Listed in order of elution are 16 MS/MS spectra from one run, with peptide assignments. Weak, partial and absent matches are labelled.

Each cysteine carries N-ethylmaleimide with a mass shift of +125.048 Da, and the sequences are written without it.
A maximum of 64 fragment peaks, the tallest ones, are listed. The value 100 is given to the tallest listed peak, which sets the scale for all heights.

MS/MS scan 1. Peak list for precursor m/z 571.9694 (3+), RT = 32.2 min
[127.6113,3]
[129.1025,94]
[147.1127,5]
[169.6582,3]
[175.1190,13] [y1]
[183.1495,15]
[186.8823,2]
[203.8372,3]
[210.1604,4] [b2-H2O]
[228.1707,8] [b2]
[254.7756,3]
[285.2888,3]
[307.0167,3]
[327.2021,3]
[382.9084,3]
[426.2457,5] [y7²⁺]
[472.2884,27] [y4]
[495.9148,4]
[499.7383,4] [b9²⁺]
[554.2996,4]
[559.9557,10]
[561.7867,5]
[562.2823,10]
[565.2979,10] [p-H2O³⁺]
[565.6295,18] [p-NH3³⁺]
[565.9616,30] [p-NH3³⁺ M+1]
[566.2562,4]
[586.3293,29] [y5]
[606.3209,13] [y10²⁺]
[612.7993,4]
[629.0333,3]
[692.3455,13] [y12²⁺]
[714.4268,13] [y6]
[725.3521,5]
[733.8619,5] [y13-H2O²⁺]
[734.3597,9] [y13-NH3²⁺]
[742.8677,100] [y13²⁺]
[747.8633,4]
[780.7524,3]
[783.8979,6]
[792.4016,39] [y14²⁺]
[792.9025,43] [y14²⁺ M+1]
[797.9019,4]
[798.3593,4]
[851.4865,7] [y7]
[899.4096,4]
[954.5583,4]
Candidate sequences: {"KVTGDMQTHKNPSLR as its M+2 isotope": "99%"}
Modified residues: none; Chemical formula: C71H122N24O23S; Matched intensity: 64%; Bonds covered: 9 of 14

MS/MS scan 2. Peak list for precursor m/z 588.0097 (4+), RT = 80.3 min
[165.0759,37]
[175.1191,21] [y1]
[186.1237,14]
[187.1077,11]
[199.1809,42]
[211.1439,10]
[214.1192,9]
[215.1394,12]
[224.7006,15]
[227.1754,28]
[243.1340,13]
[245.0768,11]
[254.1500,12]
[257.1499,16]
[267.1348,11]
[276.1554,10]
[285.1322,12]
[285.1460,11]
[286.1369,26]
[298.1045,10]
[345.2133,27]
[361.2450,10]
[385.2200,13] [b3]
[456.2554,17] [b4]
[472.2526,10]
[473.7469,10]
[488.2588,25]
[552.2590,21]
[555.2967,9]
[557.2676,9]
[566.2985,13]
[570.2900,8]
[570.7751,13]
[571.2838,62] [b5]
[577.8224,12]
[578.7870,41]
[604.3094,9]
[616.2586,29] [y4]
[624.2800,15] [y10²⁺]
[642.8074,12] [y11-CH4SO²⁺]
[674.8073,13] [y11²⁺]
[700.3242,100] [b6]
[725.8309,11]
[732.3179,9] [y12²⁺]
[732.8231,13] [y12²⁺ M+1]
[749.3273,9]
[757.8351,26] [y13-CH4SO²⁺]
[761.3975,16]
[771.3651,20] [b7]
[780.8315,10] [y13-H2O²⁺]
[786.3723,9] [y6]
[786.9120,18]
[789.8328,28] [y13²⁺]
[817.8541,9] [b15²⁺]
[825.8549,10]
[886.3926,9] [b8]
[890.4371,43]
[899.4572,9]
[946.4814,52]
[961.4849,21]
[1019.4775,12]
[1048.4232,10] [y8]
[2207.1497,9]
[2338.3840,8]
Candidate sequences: {"RVEADEADDTAKDM[+15.9949]AVM[+31.9898]MFR": "55%", "RVEADEADDTAKDM[+15.9949]AVMM[+31.9898]FR": "35%"}
The peaks do not settle the modification site.

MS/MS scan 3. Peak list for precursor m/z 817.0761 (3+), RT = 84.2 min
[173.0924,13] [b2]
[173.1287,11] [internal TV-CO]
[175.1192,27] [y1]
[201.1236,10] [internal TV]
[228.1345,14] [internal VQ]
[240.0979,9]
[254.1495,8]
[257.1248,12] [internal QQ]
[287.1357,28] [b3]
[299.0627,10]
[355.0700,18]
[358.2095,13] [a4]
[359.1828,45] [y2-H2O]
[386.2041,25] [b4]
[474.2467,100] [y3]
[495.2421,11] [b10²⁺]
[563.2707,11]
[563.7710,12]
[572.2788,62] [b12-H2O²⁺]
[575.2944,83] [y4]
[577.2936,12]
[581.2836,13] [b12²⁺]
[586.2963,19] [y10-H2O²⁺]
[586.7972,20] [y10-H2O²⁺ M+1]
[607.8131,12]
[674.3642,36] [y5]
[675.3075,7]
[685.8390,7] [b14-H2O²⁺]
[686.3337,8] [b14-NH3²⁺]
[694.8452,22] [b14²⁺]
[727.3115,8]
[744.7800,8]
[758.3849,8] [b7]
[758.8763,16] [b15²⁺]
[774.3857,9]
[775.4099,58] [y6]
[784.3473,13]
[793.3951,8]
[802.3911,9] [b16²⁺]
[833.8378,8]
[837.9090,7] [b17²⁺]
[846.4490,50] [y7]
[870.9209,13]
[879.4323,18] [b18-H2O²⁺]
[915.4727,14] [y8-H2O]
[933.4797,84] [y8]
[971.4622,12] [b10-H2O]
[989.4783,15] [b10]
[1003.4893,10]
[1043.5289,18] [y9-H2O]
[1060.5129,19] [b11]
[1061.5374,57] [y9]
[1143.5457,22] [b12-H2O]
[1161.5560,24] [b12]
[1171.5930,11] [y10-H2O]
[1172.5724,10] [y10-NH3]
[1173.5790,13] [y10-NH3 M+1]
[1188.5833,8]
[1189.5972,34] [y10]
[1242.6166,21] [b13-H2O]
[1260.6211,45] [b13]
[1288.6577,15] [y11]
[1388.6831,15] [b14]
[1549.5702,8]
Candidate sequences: {"TANVKPM[+15.9949]SGSATVQQSATVTPW[+15.9949]R": "70%"}

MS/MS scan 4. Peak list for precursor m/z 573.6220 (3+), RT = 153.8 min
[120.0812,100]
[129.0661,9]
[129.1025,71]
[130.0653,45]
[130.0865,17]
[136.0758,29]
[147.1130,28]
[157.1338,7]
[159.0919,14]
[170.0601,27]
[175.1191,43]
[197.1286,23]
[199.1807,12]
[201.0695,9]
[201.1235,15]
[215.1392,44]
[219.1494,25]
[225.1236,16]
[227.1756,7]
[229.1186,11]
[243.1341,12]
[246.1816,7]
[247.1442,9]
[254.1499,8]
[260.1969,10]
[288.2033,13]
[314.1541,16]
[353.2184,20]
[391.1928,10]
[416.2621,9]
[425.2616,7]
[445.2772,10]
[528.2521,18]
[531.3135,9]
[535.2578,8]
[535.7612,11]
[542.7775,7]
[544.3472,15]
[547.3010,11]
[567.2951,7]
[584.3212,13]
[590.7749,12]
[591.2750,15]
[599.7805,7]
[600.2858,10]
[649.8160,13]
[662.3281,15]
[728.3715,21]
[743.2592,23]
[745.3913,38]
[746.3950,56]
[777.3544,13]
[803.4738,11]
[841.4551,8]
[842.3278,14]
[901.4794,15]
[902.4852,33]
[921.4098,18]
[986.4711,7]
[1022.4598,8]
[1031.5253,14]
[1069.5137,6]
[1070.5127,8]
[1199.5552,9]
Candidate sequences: no reliable match

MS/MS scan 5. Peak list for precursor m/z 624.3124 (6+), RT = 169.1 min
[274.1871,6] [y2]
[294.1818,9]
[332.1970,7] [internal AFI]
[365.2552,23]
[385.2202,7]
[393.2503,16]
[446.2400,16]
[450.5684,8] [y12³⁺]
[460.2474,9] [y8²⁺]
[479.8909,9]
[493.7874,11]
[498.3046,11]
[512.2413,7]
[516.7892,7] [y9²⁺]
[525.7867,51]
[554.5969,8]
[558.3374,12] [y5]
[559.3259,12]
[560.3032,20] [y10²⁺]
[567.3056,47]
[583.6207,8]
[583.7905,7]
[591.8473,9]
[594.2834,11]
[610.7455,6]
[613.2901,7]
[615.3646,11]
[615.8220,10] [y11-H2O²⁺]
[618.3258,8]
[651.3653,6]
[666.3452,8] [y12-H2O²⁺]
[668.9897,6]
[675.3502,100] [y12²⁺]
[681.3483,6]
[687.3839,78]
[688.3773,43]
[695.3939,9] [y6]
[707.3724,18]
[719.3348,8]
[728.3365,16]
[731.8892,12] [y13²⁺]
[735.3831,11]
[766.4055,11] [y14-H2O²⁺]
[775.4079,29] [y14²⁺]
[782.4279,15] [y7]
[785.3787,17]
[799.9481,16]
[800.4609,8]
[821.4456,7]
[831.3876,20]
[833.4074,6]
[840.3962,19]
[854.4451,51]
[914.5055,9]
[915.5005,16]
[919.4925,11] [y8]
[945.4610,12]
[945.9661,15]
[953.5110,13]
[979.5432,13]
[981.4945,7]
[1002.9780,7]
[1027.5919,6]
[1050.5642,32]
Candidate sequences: {"Q[+0.9840]IPAFIKEHMSHSSSPIDGQSLTESLHSHGINVR": "55%", "QIPAFIKEHMSHSSSPIDGQ[+0.9840]SLTESLHSHGINVR": "25%", "QIPAFIKEHMSHSSSPIDGQSLTESLHSHGINVR as its M+1 isotope": "5%"}
Either deamidation, or the instrument picked a heavier isotope.

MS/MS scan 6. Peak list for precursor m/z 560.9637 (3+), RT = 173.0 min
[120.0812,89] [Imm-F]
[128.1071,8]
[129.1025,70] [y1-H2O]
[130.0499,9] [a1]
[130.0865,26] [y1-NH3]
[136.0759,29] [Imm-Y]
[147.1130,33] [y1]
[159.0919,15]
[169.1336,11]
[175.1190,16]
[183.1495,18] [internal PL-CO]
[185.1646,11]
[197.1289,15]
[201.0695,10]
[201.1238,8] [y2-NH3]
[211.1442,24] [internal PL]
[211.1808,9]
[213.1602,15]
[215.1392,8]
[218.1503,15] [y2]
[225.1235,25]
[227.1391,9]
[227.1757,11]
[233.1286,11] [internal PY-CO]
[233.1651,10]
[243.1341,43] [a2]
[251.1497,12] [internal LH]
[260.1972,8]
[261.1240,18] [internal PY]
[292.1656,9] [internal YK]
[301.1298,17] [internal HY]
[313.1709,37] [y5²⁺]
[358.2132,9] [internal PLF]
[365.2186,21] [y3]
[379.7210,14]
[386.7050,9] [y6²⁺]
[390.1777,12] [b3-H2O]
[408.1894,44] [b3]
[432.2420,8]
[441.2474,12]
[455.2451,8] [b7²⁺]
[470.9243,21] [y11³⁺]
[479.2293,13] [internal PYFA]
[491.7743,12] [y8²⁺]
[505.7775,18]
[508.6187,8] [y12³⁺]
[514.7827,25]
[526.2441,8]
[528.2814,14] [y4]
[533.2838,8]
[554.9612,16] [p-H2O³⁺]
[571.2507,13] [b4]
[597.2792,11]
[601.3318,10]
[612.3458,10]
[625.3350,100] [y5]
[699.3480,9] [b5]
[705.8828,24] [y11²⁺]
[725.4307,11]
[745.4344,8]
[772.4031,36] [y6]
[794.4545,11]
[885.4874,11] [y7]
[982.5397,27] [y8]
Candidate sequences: {"[+42.0106]-DLHYKPLFPYFAK": "80%"}

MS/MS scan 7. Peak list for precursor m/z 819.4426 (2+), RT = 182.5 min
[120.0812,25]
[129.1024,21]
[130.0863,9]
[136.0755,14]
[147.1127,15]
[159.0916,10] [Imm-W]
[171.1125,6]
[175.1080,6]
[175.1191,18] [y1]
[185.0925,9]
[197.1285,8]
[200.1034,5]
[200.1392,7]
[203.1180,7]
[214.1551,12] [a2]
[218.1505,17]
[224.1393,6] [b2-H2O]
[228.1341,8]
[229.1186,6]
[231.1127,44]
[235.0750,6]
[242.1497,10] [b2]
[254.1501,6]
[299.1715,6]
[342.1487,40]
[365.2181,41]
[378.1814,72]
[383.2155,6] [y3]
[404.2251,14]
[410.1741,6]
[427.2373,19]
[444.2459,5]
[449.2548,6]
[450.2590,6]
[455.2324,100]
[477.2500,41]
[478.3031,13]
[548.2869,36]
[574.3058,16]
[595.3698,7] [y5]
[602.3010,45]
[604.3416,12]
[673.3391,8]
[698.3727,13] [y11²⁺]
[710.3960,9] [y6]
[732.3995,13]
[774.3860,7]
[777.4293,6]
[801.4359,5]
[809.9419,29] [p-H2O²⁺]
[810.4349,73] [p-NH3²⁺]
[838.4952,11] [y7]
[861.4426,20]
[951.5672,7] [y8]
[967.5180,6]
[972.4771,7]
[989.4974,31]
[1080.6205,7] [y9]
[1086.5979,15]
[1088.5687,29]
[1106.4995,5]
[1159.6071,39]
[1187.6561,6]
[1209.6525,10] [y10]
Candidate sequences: {"QLWEELKDLVHAR as its M+1 isotope": "95%"}
Modified residues: none; Chemical formula: C74H117N21O21; Matched intensity: 20%; Bonds covered: 9 of 12

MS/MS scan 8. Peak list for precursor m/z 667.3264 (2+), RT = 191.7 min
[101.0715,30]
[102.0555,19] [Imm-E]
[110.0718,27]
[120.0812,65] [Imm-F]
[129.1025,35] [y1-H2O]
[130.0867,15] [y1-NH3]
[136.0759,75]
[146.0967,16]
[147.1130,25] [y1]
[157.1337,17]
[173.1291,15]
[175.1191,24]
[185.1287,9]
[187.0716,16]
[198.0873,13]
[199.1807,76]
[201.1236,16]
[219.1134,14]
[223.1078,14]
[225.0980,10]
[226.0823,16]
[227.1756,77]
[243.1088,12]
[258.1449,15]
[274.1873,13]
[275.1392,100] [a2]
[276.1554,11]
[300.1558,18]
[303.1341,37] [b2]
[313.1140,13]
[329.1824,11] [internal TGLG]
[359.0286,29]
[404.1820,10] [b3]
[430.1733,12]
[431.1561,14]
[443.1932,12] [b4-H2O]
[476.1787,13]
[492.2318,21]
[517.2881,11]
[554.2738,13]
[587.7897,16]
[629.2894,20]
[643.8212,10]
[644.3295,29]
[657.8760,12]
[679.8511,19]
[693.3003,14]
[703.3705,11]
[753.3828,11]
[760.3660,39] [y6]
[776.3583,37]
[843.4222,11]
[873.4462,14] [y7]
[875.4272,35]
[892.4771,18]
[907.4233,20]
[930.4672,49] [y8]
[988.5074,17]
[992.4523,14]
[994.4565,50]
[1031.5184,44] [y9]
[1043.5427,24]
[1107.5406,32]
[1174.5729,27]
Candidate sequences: {"[+26.0157]-EFTGLGNCLTK": "85%"}
Modified residues: an acetaldehyde adduct on the N-terminus; Matched intensity: 30%; Bonds covered: 5 of 10

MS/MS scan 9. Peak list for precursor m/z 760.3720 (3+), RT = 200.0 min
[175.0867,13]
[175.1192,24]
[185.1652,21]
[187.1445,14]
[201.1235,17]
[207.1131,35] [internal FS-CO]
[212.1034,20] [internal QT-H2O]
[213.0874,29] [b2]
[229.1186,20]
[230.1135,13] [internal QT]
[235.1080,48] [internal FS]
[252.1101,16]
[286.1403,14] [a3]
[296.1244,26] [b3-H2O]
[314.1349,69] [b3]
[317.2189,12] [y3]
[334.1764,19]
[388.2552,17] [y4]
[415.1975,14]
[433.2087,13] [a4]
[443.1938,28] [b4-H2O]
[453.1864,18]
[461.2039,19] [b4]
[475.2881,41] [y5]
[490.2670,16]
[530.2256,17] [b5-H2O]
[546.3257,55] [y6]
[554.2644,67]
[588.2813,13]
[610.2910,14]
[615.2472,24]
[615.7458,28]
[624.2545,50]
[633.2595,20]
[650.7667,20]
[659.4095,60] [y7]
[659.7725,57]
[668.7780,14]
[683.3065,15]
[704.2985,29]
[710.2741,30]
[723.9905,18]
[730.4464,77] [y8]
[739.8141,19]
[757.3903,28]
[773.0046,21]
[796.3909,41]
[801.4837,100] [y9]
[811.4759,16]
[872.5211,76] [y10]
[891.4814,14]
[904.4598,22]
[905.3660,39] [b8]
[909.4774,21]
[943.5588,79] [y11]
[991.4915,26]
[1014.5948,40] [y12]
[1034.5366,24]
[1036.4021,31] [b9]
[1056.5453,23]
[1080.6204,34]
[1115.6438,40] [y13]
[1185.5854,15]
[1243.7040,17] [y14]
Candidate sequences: {"[+26.0157]-EGTFSENNMQTAAAAALASAAVK": "75%"}

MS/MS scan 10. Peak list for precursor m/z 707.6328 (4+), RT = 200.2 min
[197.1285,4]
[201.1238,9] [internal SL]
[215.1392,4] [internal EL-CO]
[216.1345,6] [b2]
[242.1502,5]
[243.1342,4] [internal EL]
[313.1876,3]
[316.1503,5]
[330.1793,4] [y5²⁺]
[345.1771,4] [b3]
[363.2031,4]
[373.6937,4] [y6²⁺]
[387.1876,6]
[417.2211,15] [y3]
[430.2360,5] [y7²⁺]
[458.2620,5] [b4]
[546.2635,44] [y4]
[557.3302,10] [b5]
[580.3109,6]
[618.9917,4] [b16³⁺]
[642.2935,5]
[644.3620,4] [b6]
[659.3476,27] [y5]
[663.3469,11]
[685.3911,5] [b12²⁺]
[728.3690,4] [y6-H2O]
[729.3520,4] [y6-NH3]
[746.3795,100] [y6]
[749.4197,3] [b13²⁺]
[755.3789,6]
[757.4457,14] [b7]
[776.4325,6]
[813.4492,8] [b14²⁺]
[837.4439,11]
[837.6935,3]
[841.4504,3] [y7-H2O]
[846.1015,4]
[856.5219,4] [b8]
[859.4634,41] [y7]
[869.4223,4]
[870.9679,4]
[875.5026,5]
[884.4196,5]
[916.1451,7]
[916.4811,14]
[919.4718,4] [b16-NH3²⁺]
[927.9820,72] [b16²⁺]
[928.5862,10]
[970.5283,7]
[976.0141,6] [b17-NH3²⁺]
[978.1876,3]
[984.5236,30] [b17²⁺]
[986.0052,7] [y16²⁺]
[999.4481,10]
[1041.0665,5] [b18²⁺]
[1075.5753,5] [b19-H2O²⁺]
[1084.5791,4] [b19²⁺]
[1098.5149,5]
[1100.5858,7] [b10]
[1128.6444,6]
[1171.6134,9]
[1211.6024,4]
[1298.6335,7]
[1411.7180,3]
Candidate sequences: {"SKELVSLVDELRQQNDLLSLENQR as its M+1 isotope": "99%"}
Modified residues: none; Chemical formula: C119H204N36O43; Matched intensity: 72%; Bonds covered: 17 of 23

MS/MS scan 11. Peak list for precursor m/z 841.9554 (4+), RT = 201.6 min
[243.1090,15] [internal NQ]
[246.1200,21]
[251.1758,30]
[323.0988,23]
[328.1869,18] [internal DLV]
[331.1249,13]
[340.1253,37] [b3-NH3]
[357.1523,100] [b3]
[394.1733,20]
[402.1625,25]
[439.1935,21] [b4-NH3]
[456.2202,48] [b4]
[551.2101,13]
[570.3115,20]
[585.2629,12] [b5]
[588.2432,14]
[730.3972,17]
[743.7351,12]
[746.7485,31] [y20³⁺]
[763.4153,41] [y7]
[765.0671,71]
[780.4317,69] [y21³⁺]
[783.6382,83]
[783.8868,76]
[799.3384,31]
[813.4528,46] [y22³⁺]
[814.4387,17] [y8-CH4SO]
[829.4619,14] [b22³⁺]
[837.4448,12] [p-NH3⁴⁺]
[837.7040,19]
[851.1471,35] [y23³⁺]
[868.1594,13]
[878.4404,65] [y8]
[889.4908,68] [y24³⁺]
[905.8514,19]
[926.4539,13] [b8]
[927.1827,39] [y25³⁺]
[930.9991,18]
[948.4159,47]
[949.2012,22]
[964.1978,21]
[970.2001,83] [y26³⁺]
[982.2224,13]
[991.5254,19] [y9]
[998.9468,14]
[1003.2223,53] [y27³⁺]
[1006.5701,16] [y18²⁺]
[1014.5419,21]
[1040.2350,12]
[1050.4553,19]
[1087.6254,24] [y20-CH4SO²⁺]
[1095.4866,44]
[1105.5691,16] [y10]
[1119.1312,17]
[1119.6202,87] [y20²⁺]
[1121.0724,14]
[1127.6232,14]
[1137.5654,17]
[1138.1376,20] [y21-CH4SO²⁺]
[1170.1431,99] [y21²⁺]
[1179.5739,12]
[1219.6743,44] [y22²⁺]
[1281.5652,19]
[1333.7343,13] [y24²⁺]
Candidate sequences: {"NNQVEIDLVTPEGLRPLKEININ[+0.9840]GTIAVM[+15.9949]R as its M+1 isotope": "90%"}
Modified residues: deamidation on N23 and oxidation on M29; Chemical formula: C145H247N41O48S; Matched intensity: 58%; Bonds covered: 13 of 29

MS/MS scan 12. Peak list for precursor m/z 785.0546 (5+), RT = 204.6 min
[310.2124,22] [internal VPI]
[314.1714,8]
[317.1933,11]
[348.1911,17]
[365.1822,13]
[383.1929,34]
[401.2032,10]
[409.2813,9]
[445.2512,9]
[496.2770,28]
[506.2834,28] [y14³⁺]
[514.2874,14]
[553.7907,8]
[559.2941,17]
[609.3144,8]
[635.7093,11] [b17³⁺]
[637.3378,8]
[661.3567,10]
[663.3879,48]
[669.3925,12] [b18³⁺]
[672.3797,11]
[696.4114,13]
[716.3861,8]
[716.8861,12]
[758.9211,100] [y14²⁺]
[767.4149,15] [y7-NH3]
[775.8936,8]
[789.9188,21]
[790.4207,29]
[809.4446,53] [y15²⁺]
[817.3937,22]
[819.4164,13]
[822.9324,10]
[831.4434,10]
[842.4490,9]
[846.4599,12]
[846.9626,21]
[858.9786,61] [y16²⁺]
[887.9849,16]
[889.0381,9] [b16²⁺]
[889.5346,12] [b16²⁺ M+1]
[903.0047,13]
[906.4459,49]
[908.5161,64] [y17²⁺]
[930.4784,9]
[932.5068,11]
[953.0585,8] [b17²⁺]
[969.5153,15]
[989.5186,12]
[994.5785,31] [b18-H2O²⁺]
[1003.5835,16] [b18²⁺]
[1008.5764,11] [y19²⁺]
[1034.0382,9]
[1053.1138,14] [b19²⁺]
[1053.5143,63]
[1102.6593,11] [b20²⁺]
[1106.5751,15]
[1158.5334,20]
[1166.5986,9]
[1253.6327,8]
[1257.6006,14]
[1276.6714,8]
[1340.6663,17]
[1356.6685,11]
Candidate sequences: {"LHGLKPVFDIPLHVPIQTVVVTPGNTHILAPLRDGR as its M+1 isotope": "60%"}

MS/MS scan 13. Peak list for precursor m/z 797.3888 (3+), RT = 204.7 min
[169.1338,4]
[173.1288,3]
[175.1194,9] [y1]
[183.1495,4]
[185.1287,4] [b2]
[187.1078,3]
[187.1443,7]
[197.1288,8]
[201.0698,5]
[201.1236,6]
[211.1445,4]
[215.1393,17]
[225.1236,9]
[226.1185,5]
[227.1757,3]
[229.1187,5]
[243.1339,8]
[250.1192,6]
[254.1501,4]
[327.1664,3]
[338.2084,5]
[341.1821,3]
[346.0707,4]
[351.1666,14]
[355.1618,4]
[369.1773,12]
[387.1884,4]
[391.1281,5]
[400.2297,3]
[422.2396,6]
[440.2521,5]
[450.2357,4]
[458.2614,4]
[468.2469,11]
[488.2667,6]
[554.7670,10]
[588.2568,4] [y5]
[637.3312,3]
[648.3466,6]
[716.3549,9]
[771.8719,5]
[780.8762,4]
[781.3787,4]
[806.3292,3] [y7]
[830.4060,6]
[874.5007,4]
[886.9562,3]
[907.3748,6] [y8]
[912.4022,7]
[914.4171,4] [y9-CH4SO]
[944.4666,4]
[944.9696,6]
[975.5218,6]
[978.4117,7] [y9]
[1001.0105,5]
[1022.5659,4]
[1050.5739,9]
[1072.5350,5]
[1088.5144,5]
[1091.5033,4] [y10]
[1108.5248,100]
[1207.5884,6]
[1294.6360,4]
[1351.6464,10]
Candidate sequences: {"IAQTTLAICEQLATAM[+15.9949]GAGCR as its M+2 isotope": "80%"}

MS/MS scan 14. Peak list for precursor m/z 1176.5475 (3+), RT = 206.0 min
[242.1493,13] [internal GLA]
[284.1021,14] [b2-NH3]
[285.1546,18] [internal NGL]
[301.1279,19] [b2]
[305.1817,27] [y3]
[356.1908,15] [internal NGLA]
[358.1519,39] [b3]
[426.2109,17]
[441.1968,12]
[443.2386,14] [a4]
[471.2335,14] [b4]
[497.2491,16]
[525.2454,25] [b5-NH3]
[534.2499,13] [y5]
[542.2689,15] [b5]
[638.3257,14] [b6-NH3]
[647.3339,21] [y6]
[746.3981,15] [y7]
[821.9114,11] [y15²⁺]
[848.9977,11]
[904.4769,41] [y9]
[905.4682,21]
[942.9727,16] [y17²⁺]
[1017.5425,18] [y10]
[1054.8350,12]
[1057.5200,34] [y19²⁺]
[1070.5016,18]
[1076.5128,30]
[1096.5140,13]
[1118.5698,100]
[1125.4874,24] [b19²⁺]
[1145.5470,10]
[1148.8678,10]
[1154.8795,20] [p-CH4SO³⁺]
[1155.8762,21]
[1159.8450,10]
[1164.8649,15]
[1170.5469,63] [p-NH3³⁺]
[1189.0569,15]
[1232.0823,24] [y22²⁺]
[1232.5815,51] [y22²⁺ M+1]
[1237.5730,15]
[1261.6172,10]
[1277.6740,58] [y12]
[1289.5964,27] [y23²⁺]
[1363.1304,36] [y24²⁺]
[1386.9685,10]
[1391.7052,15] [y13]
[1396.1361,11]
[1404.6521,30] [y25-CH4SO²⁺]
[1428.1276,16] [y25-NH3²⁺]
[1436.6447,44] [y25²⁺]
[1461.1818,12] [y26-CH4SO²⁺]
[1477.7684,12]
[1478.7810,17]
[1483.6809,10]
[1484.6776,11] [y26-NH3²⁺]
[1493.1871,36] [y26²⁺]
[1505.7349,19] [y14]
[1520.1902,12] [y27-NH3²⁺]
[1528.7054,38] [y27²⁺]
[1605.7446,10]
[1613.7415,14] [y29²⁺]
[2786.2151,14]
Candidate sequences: {"WNGLAIM[+15.9949]FDSFDNDNKHNNPYISAVLNDGTK as its M+1 isotope": "99%"}
Modified residues: oxidation on M7; Chemical formula: C155H228N42O51S; Matched intensity: 68%; Bonds covered: 20 of 30

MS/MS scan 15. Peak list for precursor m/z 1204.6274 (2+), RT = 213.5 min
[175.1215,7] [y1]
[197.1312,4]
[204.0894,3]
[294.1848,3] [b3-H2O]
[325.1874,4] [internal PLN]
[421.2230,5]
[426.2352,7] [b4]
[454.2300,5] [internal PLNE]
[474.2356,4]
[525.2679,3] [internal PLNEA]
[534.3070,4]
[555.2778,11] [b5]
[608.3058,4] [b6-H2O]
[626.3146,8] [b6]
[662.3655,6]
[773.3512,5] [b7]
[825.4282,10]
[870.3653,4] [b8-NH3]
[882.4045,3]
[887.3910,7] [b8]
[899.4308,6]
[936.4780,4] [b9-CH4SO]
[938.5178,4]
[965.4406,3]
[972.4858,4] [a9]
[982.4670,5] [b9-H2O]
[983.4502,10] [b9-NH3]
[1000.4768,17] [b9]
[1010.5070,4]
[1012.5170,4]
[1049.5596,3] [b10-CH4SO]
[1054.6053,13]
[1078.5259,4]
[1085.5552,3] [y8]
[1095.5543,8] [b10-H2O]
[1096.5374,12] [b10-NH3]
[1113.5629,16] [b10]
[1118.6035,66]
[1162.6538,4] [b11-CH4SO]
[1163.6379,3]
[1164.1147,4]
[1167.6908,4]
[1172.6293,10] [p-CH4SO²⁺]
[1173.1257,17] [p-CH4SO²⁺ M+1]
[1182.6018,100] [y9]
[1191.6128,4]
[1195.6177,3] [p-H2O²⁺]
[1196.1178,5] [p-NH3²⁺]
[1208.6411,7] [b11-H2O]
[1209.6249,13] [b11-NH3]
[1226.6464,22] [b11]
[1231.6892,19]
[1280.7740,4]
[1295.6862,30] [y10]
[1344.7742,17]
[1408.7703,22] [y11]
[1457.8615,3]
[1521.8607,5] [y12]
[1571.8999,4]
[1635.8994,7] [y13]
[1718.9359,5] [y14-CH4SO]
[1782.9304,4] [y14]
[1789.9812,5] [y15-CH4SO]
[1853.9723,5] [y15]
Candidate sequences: {"TPLNEAM[+15.9949]NLLLPMIYQLM[+31.9898]VR": "45%", "TPLNEAM[+15.9949]NLLLPM[+31.9898]IYQLMVR": "40%"}
The peaks do not settle the modification site.

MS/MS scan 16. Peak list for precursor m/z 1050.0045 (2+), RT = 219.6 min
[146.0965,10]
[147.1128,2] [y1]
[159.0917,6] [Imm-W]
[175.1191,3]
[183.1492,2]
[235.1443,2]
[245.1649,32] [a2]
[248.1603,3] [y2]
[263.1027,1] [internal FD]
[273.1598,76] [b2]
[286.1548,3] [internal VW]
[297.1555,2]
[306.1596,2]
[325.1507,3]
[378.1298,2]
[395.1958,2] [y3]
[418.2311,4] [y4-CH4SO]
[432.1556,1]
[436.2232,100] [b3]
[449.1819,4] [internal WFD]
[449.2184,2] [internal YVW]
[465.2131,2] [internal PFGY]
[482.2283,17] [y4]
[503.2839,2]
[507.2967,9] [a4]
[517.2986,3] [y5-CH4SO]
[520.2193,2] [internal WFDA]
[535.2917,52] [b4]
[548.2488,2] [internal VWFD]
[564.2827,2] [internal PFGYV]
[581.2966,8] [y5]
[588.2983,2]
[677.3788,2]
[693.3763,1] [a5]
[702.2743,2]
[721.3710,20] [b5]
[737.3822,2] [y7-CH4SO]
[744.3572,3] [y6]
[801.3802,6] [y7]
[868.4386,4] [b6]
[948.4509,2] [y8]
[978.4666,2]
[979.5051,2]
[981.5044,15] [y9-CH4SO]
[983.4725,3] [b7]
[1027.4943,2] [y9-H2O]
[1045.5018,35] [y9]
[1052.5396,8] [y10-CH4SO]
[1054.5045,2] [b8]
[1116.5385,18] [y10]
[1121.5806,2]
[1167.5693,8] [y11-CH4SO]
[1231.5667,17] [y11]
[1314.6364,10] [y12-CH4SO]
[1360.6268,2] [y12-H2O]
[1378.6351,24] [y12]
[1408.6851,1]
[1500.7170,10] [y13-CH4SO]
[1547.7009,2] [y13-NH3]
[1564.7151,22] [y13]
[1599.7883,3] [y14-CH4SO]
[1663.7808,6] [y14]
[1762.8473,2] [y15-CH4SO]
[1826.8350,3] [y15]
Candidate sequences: {"[+26.0157]-VFYVWFDAPFGYVSM[+15.9949]TK": "90%"}
Modified residues: an acetaldehyde adduct on the N-terminus and oxidation on M15; Matched intensity: 93%; Bonds covered: 15 of 16

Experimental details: Organism of origin: Drosophila melanogaster. Sample details: strain: S2R+; material: cells; genotype: control knockdown (lacZ dsRNA). Digestion was done with trypsin. Spectra were recorded on Q Exactive Plus using HCD fragmentation.